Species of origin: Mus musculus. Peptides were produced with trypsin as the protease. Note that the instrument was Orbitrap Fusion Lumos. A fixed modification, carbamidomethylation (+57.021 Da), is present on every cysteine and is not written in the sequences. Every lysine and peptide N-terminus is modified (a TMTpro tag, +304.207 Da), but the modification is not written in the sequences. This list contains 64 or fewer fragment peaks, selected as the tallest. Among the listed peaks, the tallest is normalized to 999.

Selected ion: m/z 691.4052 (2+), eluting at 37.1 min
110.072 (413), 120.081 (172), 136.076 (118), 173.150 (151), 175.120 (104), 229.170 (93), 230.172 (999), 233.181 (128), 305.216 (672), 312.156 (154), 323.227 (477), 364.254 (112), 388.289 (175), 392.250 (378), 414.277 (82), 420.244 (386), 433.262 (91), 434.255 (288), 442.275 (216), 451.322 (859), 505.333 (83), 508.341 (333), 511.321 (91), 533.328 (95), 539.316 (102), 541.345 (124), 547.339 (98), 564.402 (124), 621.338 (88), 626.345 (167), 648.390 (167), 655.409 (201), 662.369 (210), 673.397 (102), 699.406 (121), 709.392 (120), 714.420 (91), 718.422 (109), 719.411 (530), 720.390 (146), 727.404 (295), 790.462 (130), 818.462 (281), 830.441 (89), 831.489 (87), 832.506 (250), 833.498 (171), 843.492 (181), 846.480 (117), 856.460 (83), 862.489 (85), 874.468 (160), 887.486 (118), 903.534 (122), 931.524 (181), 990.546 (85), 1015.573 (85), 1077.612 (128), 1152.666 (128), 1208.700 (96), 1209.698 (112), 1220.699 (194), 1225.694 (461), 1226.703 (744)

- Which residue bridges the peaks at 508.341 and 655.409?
  It works out to 147.068, which fits phenylalanine (F) (residue mass 147.068).

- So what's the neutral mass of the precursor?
  The expression (m/z − 1.00728) × 2 evaluates to 1380.796 Da.

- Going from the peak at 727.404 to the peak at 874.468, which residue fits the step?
  gap=147.064; residue=phenylalanine (F); residue mass=147.068

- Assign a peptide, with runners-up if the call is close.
  SFSTFGK
ID confidence: confident
Lower-ranked matches: n/a

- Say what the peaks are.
  120.081,Imm-F
305.216,cleaved tag
364.254,a1
392.250,b1
451.322,y1
508.341,y2
511.321,a2
539.316,b2
626.345,b3
655.409,y3
699.406,a4
709.392,b4-H2O
727.404,b4
843.492,y5
856.460,b5-H2O
874.468,b5
990.546,y6

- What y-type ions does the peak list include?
  y1, y2, y3, y5 and y6.

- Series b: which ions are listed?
  b1, b2, b3, b4 and b5.